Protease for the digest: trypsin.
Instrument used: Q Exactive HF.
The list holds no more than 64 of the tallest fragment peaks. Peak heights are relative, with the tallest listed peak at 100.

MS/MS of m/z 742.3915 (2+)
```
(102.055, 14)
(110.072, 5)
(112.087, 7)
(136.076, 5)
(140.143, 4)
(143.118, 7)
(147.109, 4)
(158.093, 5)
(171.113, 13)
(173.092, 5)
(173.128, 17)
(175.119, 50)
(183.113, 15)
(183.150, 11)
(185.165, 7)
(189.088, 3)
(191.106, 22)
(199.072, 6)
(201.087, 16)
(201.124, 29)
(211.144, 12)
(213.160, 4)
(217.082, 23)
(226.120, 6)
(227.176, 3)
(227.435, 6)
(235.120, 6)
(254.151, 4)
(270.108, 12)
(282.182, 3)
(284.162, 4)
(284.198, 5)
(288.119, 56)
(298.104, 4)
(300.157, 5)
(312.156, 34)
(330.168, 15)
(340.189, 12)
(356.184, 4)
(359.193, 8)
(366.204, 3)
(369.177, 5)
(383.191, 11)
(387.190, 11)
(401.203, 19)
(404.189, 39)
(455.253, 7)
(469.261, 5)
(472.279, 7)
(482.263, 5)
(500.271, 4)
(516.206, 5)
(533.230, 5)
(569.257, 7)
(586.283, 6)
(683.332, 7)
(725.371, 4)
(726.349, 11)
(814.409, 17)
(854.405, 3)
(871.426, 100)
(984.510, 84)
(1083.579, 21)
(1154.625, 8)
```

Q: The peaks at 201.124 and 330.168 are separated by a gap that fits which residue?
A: The spacing comes out at 129.044. That corresponds to glutamate (E), residue mass 129.043.

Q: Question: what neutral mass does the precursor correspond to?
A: The value is 1482.768 Da, the product of (m/z − 1.00728) and 2.

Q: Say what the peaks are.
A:
102.055 → imm. E
112.087 → imm. R-NH3
143.118 → internal-AV-CO
158.093 → y1-NH3
171.113 → internal-AV
173.092 → internal-EA-CO
173.128 → a2
175.119 → y1
183.113 → b2-H2O
183.150 → internal-PL-CO
185.165 → internal-VL-CO
189.088 → internal-SE-CO
199.072 → internal-SE-H2O
201.087 → internal-EA
201.124 → b2
211.144 → internal-PL
213.160 → internal-VL
217.082 → internal-SE
226.120 → internal-GAP
270.108 → internal-SEA-H2O
282.182 → internal-APL
284.198 → internal-AVL
288.119 → internal-SEA
300.157 → internal-EAV
312.156 → b3-H2O
330.168 → b3
340.189 → internal-PLE
383.191 → b4-H2O
387.190 → internal-SEAV
401.203 → b4
404.189 → y4
472.279 → a5
482.263 → b5-H2O
500.271 → b5
516.206 → y5-NH3
533.230 → y5
569.257 → internal-PLEGGD
814.409 → y8
854.405 → y9-NH3
871.426 → y9
984.510 → y10
1083.579 → y11
1154.625 → y12

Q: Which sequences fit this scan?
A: LSEAVLGAPLEGGDR - very strong, 99%